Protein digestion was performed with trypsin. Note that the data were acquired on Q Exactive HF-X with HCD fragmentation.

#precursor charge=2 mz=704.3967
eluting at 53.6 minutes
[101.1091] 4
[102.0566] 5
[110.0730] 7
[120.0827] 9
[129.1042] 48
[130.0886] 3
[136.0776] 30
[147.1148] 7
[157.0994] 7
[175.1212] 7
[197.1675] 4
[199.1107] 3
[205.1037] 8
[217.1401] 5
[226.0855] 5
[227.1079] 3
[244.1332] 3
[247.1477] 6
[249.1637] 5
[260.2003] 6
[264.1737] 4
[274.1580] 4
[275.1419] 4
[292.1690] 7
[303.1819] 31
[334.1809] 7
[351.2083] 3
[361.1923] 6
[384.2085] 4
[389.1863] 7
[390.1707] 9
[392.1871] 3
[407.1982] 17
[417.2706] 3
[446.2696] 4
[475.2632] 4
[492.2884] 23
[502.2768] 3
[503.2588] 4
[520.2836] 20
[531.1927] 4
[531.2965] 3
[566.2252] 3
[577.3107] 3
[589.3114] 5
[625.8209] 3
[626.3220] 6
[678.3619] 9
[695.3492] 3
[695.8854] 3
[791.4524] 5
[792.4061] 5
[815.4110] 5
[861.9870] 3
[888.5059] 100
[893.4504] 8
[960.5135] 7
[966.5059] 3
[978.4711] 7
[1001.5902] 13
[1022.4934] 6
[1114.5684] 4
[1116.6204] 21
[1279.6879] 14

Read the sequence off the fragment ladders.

Neutral precursor mass: 1406.779 Da, from m/z 704.3967 at charge 2+.

The y ions, taken from the C-terminus, build up from water plus a proton (19.018):
y1 175.1212: +156.1034 = R
y? 303.1819: +128.0607 = perhaps Q, or A + G (order unknown)
y? 531.2965: +228.1146 = perhaps D + L/I, or E + V (order unknown)
y? 678.3619: +147.0654 = F
y? 791.4524: +113.0905 = L/I
y? 888.5059: +97.0535 = P
y? 1001.5902: +113.0843 = L/I
y? 1116.6204: +115.0302 = D
y? 1279.6879: +163.0675 = Y
How far from the last y ion to MH+? 128.10 = K

From the N-terminus, the b series, with one proton (1.007) as its origin:
b2 292.1690: +291.1617 = perhaps K + Y (order unknown)
b3 407.1982: +115.0292 = D
b4 520.2836: +113.0854 = L/I

Partial sequence: KYDLPLF<228.1146><128.0607>R. Any L could be I.

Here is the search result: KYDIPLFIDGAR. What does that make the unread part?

228.1146: ID, 228.111 by calculation
128.0607: GA, 128.059 by calculation
The whole peptide comes to 1406.756 Da, against 1406.779 measured.

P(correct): 0.99
Fragment annotation:
* 101.1091 = a1
* 120.0827 = Imm-F
* 136.0776 = Imm-Y
* 175.1212 = y1
* 264.1737 = a2
* 274.1580 = b2-H2O
* 275.1419 = b2-NH3
* 292.1690 = b2
* 303.1819 = y3
* 389.1863 = b3-H2O
* 390.1707 = b3-NH3
* 392.1871 = internal YDI
* 407.1982 = b3
* 492.2884 = a4
* 502.2768 = b4-H2O
* 503.2588 = b4-NH3
* 520.2836 = b4
* 531.2965 = y5
* 678.3619 = y6
* 695.8854 = prec-NH3^2+
* 791.4524 = y7
* 888.5059 = y8
* 1001.5902 = y9
* 1116.6204 = y10
* 1279.6879 = y11
Likely also present: TMDKLPEYLETNTMADLK, charge 3, m/z 705.02; its peaks: y1 147.1148, y2 260.2003, y4 446.2696, y5 577.3107, b5 589.3114, y7 792.4061, b7 815.4110, y8 893.4504, b8 978.4711, y9 1022.4934